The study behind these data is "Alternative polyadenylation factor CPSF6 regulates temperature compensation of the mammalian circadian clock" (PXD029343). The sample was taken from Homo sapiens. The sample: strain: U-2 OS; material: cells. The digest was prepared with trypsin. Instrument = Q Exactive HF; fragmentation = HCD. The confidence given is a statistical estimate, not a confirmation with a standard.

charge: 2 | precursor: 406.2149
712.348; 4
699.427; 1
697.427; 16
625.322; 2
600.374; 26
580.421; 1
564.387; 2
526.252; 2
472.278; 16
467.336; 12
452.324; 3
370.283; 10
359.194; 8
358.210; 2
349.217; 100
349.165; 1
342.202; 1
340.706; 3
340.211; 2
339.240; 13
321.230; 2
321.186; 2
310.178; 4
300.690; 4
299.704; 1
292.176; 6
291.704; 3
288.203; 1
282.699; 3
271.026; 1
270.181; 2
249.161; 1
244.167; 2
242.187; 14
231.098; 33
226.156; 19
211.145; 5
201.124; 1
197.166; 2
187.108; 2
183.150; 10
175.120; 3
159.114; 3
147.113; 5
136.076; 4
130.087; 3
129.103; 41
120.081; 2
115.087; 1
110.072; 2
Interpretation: VSVTDYK
P(correct): 0.75
Close rivals: VSIYDSK (confidence 0.15)
Measured neutral mass: 810.415 Da
Matched peaks under the best match:
129.103: y1-H2O
130.087: y1-NH3
136.076: immonium Y
147.113: y1
159.114: a2
187.108: b2
310.178: y2
526.252: y4
625.322: y5
712.348: y6